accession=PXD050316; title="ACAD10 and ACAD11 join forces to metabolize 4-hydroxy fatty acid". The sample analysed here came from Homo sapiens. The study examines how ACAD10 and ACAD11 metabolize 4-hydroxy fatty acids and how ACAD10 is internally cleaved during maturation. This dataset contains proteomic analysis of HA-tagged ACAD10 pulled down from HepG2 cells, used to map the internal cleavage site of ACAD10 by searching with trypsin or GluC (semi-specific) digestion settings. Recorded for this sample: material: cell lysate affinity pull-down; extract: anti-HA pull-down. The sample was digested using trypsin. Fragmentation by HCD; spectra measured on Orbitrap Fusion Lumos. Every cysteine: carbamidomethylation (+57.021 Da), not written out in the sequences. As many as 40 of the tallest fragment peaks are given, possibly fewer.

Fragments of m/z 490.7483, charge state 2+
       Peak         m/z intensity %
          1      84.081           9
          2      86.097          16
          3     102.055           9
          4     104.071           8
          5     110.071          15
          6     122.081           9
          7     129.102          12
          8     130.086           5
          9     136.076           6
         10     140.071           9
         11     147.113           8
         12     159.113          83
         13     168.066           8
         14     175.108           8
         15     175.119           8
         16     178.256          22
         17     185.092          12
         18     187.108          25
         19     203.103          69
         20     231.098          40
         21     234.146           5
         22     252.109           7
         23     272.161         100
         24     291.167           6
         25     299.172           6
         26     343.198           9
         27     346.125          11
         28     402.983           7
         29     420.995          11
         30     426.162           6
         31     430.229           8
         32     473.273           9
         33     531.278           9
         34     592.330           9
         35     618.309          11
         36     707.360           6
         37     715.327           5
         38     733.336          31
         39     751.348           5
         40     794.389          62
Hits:
#1 SVSDTTVGSK: 0.99
Mods: none
Elemental formula: C39H69N11O18
Precursor error: -0.2 ppm
Share of listed intensity explained: 34%
Backbone bonds with an ion: 6 of 9
Measured neutral mass: 979.482 Da
Specificity: one end was not made by the enzyme
Stretches of unproven order: S1-V2, T5-V7
What each peak is:
84.08	immonium K-17
129.10	y1-18
130.09	y1-17
147.11	y1
159.11	a2
187.11	b2
234.15	y2
291.17	y3
473.27	y5-18
592.33	y6
707.36	y7
794.39	y8